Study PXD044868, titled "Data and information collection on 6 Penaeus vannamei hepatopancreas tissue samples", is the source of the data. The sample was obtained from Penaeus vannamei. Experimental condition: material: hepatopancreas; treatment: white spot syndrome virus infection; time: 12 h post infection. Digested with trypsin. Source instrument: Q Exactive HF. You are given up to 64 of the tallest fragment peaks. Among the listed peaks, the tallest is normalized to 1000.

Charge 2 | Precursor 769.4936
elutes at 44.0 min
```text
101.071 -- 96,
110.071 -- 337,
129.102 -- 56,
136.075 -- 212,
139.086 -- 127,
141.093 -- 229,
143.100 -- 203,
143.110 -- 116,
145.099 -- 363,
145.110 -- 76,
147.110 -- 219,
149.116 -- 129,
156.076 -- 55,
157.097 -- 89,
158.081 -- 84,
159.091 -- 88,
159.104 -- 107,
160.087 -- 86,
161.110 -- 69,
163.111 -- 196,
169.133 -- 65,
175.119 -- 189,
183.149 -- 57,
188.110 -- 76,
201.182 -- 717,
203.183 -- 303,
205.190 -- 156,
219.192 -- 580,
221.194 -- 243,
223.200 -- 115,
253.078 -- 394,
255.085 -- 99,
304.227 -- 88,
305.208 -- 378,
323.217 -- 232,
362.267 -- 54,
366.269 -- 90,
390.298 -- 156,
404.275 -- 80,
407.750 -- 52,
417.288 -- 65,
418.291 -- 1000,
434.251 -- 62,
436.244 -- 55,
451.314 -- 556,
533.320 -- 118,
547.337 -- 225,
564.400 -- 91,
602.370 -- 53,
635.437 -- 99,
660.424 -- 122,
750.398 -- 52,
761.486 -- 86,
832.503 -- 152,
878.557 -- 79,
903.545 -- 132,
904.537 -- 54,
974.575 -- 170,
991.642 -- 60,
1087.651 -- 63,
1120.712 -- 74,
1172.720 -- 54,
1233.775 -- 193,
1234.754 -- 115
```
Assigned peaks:
390.298 → a1
418.291 → b1
451.314 → y1
547.337 → b2
564.400 → y2
635.437 → y3
660.424 → b3
832.503 → b5
878.557 → y6
903.545 → b6
974.575 → b7
991.642 → y7
1087.651 → b8
What it could be:
  (+304.21)-LELTAAAIK(+304.21) (very high, 99%)
Mass error: +1.7 ppm | Explained intensity: 27% | Backbone bonds with an ion: 7 of 8 | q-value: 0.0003 | Taxon: Penaeus vannamei | Precursor neutral mass: 1536.973 Da